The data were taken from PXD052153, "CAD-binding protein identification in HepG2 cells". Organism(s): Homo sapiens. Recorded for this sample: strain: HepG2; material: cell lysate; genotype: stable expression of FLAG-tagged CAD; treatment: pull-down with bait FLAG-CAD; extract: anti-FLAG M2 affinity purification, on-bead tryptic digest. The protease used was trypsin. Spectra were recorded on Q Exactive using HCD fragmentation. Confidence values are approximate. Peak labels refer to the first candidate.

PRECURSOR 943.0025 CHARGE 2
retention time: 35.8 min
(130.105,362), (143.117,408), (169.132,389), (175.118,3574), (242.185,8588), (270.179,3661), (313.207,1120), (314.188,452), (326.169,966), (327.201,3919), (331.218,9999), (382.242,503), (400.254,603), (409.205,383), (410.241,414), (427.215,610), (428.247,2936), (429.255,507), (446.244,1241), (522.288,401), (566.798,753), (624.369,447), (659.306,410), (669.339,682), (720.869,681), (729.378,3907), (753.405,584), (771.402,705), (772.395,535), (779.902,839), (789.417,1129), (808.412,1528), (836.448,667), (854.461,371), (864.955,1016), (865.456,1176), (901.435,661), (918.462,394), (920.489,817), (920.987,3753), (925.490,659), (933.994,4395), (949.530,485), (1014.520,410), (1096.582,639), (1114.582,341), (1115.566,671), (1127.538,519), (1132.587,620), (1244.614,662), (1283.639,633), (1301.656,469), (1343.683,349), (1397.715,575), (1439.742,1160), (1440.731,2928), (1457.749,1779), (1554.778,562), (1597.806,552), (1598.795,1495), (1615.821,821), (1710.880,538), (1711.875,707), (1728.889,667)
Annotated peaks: {"y1": 175.118, "y2": 331.218, "y3": 446.244, "y6": 789.417, "y7": 918.462, "y9": 1132.587, "y9²⁺": 566.798, "y12": 1457.749, "y12²⁺": 729.378, "y13²⁺": 779.902, "y14": 1615.821, "y14²⁺": 808.412, "y15": 1728.889, "y15²⁺": 864.955, "b2": 270.179, "b3": 327.201, "b4": 428.247, "b6": 624.369, "b7": 753.405, "b8": 854.461, "b10": 1096.582, "b13": 1439.742, "b14": 1554.778, "b15": 1710.880, "y2-H2O": 313.207, "y2-NH3": 314.188, "y5-NH3": 659.306, "y6-H2O": 771.402, "y6-NH3": 772.395, "y7-NH3": 901.435, "y8-NH3": 1014.520, "y9-H2O": 1114.582, "y9-NH3": 1115.566, "y10-NH3": 1244.614, "y11-NH3": 1343.683, "y12-NH3": 1440.731, "y12-NH3²⁺": 720.869, "y14-H2O": 1597.806, "y14-NH3": 1598.795, "y15-NH3": 1711.875, "b4-H2O": 410.241, "b8-H2O": 836.448, "b9-H2O": 949.530, "a2": 242.185, "a4": 400.254, "p-H2O²⁺": 933.994, "internal-PVE": 326.169, "internal-TPVE": 427.215, "internal-PVETIE": 669.339, "y15²⁺+i": 865.456}
Likeliest peptide: (+57.02)-VLGTPVETIELTEDRR
Reliability: 0.85
Modified residues: carbamidomethylation on the N-terminus
Calculated mass: 1883.9953 Da
Precursor error: -2.5 ppm
Explained intensity: 88%
Measured neutral mass: 1883.990 Da